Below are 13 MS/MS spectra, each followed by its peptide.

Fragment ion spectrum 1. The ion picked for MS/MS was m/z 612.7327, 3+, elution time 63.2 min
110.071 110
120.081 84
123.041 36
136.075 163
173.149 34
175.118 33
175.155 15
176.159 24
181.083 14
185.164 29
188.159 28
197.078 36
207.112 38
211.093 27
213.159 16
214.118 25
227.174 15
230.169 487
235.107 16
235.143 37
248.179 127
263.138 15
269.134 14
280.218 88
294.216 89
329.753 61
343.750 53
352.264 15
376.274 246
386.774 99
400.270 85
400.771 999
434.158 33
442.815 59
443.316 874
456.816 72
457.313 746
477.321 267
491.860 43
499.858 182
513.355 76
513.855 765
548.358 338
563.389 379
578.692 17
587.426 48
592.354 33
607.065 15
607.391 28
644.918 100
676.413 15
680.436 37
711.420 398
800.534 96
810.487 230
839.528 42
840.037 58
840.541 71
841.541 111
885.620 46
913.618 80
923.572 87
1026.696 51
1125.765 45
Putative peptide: [+229.1629]-K[+229.1629]VNIIVYATK[+229.1629]
Posterior probability: 0.99
Interpreted peaks:
ion	m/z
Y immonium	136.075
internal IV-CO	185.164
internal YA-CO	207.112
internal IV	213.159
internal VN	214.118
internal II	227.174
cleaved tag	230.169
internal YA	235.107
internal VY-CO	235.143
internal VY	263.138
b(1)++	294.216
b(2)++	343.750
y(1)	376.274
b(3)++	400.771
b(4)++	457.313
y(2)	477.321
b(5)++	513.855
y(3)	548.358
b(6)++	563.389
b(1)	587.426
b(7)++	644.918
b(8)++	680.436
y(4)	711.420
b(3)	800.534
y(5)	810.487
a(4)	885.620
b(4)	913.618
y(6)	923.572
b(5)	1026.696
b(6)	1125.765

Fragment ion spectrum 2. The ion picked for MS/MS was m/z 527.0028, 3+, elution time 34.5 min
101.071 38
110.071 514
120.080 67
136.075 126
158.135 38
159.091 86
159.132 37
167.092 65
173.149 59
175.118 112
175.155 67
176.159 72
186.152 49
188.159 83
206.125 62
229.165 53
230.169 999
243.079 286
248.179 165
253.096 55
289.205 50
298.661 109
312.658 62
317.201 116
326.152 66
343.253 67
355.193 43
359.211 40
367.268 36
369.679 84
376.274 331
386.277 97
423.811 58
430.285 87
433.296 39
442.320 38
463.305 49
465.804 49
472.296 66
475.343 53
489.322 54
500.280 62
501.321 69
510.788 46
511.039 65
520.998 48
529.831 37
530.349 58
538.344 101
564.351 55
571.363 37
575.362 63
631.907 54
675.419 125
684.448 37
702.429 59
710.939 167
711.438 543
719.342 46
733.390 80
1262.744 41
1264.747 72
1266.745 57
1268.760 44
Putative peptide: [+229.1629]-SLSSELK[+229.1629]K[+229.1629]
Posterior probability: 0.90
Interpreted peaks:
ion	m/z
cleaved tag	230.169
a(1)	289.205
b(1)	317.201
y(2)++	367.268
y(1)	376.274
y(3)++	423.811
b(2)	430.285
a(3)	489.322
prec-H2O+++	520.998
y(6)++	575.362
y(7)++	631.907
b(5)	733.390

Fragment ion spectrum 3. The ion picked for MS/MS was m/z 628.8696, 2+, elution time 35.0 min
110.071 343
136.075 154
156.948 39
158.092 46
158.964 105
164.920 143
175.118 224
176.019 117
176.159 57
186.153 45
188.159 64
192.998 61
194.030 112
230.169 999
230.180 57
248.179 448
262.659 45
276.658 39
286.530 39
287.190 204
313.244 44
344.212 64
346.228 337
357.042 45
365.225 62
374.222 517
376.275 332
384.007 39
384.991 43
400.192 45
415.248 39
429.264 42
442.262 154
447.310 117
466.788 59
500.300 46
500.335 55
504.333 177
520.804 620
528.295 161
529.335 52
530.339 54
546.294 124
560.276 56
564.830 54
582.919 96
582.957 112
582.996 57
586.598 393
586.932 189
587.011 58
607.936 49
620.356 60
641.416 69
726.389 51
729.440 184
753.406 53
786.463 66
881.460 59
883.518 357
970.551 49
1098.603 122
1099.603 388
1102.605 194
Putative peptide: [+229.1629]-GSPGPQGAK[+229.1629]
Posterior probability: 0.99
Interpreted peaks:
ion	m/z
cleaved tag	230.169
b(1)	287.190
a(2)	346.228
y(5)++	365.225
b(2)	374.222
y(1)	376.275
y(7)++	442.262
y(2)	447.310
a(4)	500.300
y(3)	504.333
b(4)	528.295
prec-NH3++	620.356
y(5)	729.440
b(6)	753.406
y(6)	786.463
b(8)	881.460
y(7)	883.518
y(8)	970.551

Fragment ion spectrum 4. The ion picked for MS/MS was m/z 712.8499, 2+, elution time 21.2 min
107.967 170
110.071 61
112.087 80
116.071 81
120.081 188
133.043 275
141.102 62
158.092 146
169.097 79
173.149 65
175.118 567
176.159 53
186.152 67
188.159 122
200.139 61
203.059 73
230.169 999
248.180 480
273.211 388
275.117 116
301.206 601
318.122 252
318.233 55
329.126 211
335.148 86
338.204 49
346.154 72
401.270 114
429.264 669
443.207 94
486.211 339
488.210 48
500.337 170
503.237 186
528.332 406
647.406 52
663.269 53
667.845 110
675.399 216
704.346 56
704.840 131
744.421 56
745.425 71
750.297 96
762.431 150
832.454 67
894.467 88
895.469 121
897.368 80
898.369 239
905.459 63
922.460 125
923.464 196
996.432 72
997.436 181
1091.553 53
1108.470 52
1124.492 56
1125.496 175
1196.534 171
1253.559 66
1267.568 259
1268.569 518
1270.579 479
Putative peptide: [+229.1629]-AQVFSC[+57.0215]PAC[+57.0215]R
Posterior probability: 0.99
Interpreted peaks:
ion	m/z
R-NH3 immonium	112.087
F immonium	120.081
C(cam) immonium	133.043
internal PA-CO	141.102
y(1)-NH3	158.092
internal PA	169.097
y(1)	175.118
cleaved tag	230.169
a(1)	273.211
b(1)	301.206
y(2)-NH3	318.122
internal C[+57.0215]PA	329.126
y(2)	335.148
a(2)	401.270
b(2)	429.264
y(4)-NH3	486.211
a(3)	500.337
y(4)	503.237
b(3)	528.332
a(4)	647.406
y(5)	663.269
b(4)	675.399
b(5)-H2O	744.421
y(6)	750.297
b(5)	762.431
a(6)	894.467
y(7)	897.368
b(6)	922.460
y(8)	996.432
y(9)	1124.492

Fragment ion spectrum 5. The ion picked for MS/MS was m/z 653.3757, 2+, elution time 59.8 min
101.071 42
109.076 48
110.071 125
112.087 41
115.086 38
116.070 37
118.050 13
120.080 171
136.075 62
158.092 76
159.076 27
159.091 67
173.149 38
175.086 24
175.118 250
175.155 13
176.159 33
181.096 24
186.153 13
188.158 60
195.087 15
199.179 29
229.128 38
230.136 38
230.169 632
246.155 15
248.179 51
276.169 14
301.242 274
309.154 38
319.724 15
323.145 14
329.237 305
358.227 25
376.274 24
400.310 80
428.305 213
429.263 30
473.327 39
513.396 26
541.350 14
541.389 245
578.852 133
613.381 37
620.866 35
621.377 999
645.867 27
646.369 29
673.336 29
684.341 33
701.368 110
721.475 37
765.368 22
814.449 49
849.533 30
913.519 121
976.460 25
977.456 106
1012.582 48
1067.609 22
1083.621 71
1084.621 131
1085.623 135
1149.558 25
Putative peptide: [+229.1629]-VVLPM[+15.9949]QFAR
Posterior probability: 0.98
Interpreted peaks:
ion	m/z
Q immonium	101.071
R-NH3 immonium	112.087
F immonium	120.080
y(1)-NH3	158.092
y(1)	175.118
y(2)-NH3	229.128
cleaved tag	230.169
y(2)	246.155
a(1)	301.242
b(1)	329.237
a(2)	400.310
b(2)	428.305
a(3)	513.396
b(3)	541.389
prec-CH4SO++	621.377
y(6)-CH4SO	701.368
b(5)-CH4SO	721.475
y(6)	765.368
y(7)-CH4SO	814.449
b(6)-CH4SO	849.533
y(8)-CH4SO	913.519

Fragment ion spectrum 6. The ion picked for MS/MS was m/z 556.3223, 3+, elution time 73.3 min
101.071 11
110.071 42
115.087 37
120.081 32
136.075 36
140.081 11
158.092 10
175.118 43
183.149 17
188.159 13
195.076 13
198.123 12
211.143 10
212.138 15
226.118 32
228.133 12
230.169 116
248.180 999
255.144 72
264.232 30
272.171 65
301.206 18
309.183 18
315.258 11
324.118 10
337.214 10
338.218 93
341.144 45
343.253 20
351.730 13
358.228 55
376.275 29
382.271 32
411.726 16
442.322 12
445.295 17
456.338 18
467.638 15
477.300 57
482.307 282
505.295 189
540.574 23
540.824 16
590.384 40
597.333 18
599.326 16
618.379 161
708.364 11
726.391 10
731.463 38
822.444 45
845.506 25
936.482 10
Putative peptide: [+229.1629]-AGFLINPQDPIPR
Posterior probability: 0.90
Interpreted peaks:
ion	m/z
Q immonium	101.071
F immonium	120.081
y(1)-NH3	158.092
y(1)	175.118
cleaved tag	230.169
y(2)-NH3	255.144
y(2)	272.171
b(1)	301.206
internal PQD	341.144
b(2)	358.228
y(7)++	411.726
a(3)	477.300
y(4)	482.307
b(3)	505.295
a(4)	590.384
y(5)	597.333
b(4)	618.379
y(6)-NH3	708.364
b(5)	731.463
y(7)	822.444
b(6)	845.506
y(8)	936.482

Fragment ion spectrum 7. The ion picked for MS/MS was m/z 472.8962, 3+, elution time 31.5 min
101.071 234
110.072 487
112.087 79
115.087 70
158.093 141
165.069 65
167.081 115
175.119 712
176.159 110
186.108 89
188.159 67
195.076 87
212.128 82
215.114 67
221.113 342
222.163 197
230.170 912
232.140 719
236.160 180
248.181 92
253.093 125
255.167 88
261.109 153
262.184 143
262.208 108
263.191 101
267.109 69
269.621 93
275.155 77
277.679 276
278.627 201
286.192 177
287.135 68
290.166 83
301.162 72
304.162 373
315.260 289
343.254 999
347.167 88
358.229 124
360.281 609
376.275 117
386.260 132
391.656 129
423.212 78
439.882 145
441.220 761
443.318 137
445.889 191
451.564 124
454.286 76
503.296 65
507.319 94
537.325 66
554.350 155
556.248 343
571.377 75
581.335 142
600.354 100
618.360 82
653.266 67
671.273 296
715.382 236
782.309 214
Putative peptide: [+229.1629]-LQM[+15.9949]QDDHER
Posterior probability: 0.99
Interpreted peaks:
ion	m/z
Q immonium	101.071
H immonium	110.072
R-NH3 immonium	112.087
y(1)-NH3	158.093
y(1)	175.119
y(3)++	221.113
cleaved tag	230.170
internal DH	253.093
internal HE	267.109
y(4)-H2O++	269.621
y(4)++	278.627
y(2)-NH3	287.135
y(2)	304.162
a(1)	315.260
b(1)	343.254
y(6)-NH3++	391.656
y(3)-H2O	423.212
y(3)	441.220
a(2)	443.318
prec-CH4SO+++	451.564
b(2)-NH3	454.286
b(3)-CH4SO	554.350
y(4)	556.248
y(5)-H2O	653.266
y(5)	671.273
y(6)-NH3	782.309

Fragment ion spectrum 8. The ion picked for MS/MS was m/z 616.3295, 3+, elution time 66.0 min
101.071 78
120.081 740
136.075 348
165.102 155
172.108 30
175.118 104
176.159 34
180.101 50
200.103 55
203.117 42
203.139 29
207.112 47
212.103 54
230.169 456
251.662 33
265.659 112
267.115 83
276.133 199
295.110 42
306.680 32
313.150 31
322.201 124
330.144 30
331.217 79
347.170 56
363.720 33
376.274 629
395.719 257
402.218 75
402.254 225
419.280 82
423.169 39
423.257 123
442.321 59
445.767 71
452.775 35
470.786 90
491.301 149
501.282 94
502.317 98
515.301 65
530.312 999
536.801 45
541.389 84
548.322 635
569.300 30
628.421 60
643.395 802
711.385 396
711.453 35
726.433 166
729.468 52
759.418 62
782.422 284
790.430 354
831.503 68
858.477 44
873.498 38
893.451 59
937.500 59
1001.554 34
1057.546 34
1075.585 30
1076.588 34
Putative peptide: [+229.1629]-TAQIM[+15.9949]FQAYGDK[+229.1629]
Posterior probability: 0.99
Interpreted peaks:
ion	m/z
Q immonium	101.071
F immonium	120.081
Y immonium	136.075
internal AQ-CO	172.108
internal AQ	200.103
cleaved tag	230.169
y(3)-H2O++	265.659
internal M[+15.9949]F-CO	267.115
internal FQ	276.133
internal M[+15.9949]F	295.110
b(1)	331.217
internal FQA	347.170
y(1)	376.274
b(2)	402.254
internal M[+15.9949]FQ	423.169
y(2)	491.301
a(3)	502.317
b(3)	530.312
y(3)	548.322
b(4)	643.395
y(4)	711.385
b(5)-CH4SO	726.433
y(5)	782.422
b(5)	790.430
b(6)-CH4SO	873.498
y(6)-NH3	893.451
b(6)	937.500
b(7)-CH4SO	1001.554
y(7)	1057.546

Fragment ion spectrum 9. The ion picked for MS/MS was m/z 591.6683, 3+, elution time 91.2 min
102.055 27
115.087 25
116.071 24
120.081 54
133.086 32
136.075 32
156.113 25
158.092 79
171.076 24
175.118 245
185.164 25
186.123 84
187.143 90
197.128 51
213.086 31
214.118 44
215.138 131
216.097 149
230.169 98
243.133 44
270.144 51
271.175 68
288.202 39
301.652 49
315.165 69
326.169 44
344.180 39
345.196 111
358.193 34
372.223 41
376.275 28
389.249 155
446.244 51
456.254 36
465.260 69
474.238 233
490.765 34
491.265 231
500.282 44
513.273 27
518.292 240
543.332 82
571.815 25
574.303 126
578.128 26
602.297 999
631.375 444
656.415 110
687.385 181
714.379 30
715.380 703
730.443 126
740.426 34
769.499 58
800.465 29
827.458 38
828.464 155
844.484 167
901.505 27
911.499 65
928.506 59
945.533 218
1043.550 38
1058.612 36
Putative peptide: [+229.1629]-DEQLLTNVLETLR
Posterior probability: 0.99
Interpreted peaks:
ion	m/z
E immonium	102.055
y(1)-NH3	158.092
y(1)	175.118
y(3)-H2O++	186.123
internal LT-CO	187.143
internal LT-H2O	197.128
internal NV	214.118
internal LT	215.138
internal TN	216.097
cleaved tag	230.169
internal LE	243.133
y(2)-NH3	271.175
y(2)	288.202
internal TNV	315.165
internal LET-H2O	326.169
internal LET	344.180
b(1)	345.196
y(3)-NH3	372.223
y(3)	389.249
a(2)	446.244
b(2)	474.238
y(4)-H2O	500.282
y(4)	518.292
a(3)	574.303
b(3)	602.297
y(5)	631.375
a(4)	687.385
b(4)	715.380
y(6)	730.443
a(5)	800.465
y(7)-NH3	827.458
b(5)	828.464
y(7)	844.484
b(6)-H2O	911.499
y(8)-NH3	928.506
y(8)	945.533
b(7)	1043.550
y(9)	1058.612

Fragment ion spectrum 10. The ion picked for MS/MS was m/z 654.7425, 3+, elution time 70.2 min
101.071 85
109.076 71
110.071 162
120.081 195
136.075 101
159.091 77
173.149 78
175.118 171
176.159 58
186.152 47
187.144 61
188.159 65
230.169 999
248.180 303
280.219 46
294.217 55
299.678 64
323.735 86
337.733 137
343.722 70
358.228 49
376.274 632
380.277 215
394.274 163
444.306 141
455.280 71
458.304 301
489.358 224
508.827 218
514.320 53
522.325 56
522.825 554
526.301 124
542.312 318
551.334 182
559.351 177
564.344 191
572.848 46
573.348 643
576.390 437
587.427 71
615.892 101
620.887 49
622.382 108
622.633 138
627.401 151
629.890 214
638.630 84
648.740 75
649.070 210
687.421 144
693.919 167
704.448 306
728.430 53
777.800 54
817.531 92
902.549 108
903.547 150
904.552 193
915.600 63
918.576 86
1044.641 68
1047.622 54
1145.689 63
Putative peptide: [+229.1629]-K[+229.1629]SLQETIQSLK[+229.1629]
Posterior probability: 0.99
Interpreted peaks:
ion	m/z
Q immonium	101.071
cleaved tag	230.169
b(1)++	294.217
b(2)++	337.733
y(4)-H2O++	343.722
y(1)	376.274
b(3)++	394.274
b(4)++	458.304
y(2)	489.358
b(5)++	522.825
b(6)-H2O++	564.344
b(6)++	573.348
y(3)	576.390
b(1)	587.427
b(7)-H2O++	620.887
b(7)++	629.890
prec-H2O+++	648.740
prec-NH3+++	649.070
y(4)-NH3	687.421
b(8)++	693.919
y(4)	704.448
b(9)-H2O++	728.430
y(5)	817.531
b(4)	915.600
y(6)	918.576
b(5)	1044.641
y(7)	1047.622
b(6)	1145.689

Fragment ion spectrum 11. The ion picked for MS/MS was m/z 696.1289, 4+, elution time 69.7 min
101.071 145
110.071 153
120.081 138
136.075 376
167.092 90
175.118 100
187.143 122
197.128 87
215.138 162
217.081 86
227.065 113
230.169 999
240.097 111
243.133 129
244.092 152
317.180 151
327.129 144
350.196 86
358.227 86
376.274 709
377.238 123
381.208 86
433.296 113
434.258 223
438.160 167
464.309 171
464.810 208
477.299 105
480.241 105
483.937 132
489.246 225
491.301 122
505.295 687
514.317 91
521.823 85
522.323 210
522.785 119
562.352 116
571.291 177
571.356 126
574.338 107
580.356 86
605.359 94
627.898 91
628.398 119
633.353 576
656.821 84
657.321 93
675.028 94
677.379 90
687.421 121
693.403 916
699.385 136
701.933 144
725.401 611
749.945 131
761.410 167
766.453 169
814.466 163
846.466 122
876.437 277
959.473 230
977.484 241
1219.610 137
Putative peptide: [+229.1629]-FGAQQDTIEIPEK[+229.1629]DLM[+15.9949]DK[+229.1629]
Posterior probability: 0.99
Interpreted peaks:
ion	m/z
Q immonium	101.071
F immonium	120.081
cleaved tag	230.169
y(1)	376.274
b(1)	377.238
b(2)	434.258
a(3)	477.299
y(8)+++	483.937
y(2)	491.301
b(3)	505.295
y(3)-CH4SO	574.338
a(4)	605.359
b(4)	633.353
y(4)-CH4SO	687.421
y(8)-CH4SO++	693.403
internal PEK[+229.1629]D	699.385
y(8)++	725.401
b(5)	761.410
y(10)-CH4SO++	814.466
y(10)++	846.466
b(6)	876.437
b(7)-H2O	959.473
b(7)	977.484
b(9)	1219.610

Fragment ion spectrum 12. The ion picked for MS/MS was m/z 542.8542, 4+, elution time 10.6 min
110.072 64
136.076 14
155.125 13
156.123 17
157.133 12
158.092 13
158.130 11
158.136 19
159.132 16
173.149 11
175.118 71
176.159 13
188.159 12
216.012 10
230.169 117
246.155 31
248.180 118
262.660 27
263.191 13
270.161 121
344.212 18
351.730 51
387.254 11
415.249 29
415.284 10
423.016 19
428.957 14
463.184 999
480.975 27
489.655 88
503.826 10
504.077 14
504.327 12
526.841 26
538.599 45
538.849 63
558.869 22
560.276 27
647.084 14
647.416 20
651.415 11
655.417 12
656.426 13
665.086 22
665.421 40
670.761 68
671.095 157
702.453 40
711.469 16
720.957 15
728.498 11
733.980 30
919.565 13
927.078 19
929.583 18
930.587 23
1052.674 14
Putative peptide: [+229.1629]-K[+229.1629]DGK[+229.1629]PVQPVK[+229.1629]R
Posterior probability: 0.90
Interpreted peaks:
ion	m/z
y(1)-NH3	158.092
y(1)	175.118
cleaved tag	230.169
b(2)++	351.730
b(7)+++	480.975
y(9)+++	489.655
y(7)++	526.841
prec-NH3++++	538.599
prec-NH3++++ iso1	538.849
b(4)++	558.869
b(2)	702.453
y(4)-NH3	711.469
b(7)++	720.957
y(4)	728.498
y(9)++	733.980
y(7)	1052.674

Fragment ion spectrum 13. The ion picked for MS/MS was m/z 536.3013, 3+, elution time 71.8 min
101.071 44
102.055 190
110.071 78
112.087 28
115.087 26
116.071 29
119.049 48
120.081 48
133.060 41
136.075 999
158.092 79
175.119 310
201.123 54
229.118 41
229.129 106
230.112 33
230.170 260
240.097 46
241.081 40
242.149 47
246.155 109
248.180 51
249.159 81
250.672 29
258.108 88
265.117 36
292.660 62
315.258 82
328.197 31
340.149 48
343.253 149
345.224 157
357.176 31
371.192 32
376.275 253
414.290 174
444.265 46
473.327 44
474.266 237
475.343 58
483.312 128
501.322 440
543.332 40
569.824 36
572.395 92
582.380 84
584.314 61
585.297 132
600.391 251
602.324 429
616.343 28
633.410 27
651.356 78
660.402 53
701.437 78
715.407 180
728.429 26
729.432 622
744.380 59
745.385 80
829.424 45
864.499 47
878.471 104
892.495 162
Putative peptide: [+229.1629]-IASVEYLQEVAR
Posterior probability: 0.99
Interpreted peaks:
ion	m/z
Q immonium	101.071
E immonium	102.055
R-NH3 immonium	112.087
Y immonium	136.075
y(1)-NH3	158.092
y(1)	175.119
internal VE-CO	201.123
internal VE	229.118
y(2)-NH3	229.129
internal QE-CO	230.112
cleaved tag	230.170
internal QE-H2O	240.097
internal LQ	242.149
y(2)	246.155
internal QE	258.108
y(5)-H2O++	292.660
a(1)	315.258
y(3)-NH3	328.197
b(1)	343.253
y(3)	345.224
internal QEV	357.176
internal LQE	371.192
b(2)	414.290
a(3)	473.327
y(4)	474.266
b(3)-H2O	483.312
b(3)	501.322
a(4)	572.395
b(4)-H2O	582.380
y(5)-H2O	584.314
y(5)-NH3	585.297
b(4)	600.391
y(5)	602.324
a(5)	701.437
y(6)	715.407
b(5)	729.432
a(6)	864.499
y(7)	878.471
b(6)	892.495

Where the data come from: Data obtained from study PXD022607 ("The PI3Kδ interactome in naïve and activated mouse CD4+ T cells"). Sample species: Mus musculus. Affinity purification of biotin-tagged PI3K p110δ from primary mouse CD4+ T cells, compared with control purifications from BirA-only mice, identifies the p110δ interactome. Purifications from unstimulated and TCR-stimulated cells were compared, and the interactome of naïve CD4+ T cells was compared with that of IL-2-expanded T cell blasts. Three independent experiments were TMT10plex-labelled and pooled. Recorded for this sample: material: CD4+ T cell blasts; extract: streptavidin affinity purification; mixed: p110δ-AviTag vs control pull-down, unstimulated vs TCR-stimulated. Digestion protease: trypsin. The instrument was Q Exactive Plus, and the fragmentation method was HCD.